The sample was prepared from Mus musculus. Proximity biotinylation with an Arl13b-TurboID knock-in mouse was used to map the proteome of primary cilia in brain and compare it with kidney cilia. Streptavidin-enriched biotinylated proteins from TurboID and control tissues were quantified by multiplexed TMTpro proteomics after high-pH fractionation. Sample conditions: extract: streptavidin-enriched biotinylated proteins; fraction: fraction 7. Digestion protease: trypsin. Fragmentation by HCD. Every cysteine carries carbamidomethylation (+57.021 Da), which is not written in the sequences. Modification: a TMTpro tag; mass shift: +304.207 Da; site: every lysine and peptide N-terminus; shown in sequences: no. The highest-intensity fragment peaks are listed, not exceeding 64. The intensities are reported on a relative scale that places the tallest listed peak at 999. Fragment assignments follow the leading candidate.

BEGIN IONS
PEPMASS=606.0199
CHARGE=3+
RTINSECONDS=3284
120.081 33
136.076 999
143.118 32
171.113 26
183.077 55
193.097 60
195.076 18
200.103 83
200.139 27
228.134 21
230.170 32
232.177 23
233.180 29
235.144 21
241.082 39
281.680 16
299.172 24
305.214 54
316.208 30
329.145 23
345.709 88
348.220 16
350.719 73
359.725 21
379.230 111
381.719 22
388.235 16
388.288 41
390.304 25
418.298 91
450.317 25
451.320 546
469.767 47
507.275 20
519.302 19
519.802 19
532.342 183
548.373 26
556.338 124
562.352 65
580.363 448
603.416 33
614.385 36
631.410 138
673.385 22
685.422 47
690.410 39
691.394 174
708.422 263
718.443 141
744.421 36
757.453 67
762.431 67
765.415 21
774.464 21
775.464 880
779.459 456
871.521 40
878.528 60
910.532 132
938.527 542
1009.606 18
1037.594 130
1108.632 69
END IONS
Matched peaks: 451.320 = y1 +K; 580.363 = y2 +E; 708.422 = y3 +Q; 779.459 = y4 +A; 878.528 = y5 +V; 418.298 = b1 +I; 532.342 = b2 +N; 631.410 = b3 +V; 718.443 = b4 +S; 775.464 = b5 +G; 938.527 = b6 +Y; 1037.594 = b7 +V; 1108.632 = b8 +A; 562.352 = y2-H2O; 281.680 = y2-H2O++; 690.410 = y3-H2O; 691.394 = y3-NH3; 345.709 = y3-H2O++; 762.431 = y4-NH3; 381.719 = y4-NH3++; 614.385 = b3-NH3; 757.453 = b5-H2O; 390.304 = a1; 603.416 = a3; 910.532 = a6; 1009.606 = a7; 143.118 = int(VA-CO); 171.113 = int(VA); 200.103 = int(AQ); 299.172 = int(VAQ); 329.145 = int(AQE); 136.076 = imm Y; 305.214 = intact tag
Leading candidate: INVSGYVAQEK
Match probability: 0.99
Modifications: only the fixed ones; Chemical formula: C69[13C]14H136N16[15N]4O24; Calculated monoisotopic mass: 1815.0387 Da; Cleavages seen: 10 of 10; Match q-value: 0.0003; Source protein: Lon protease homolog, mitochondrial (Lonp1, Q8CGK3); Position in protein: 645-655; Organism: Mus musculus; Precursor neutral mass: 1815.038 Da; Termini: one end was not made by the enzyme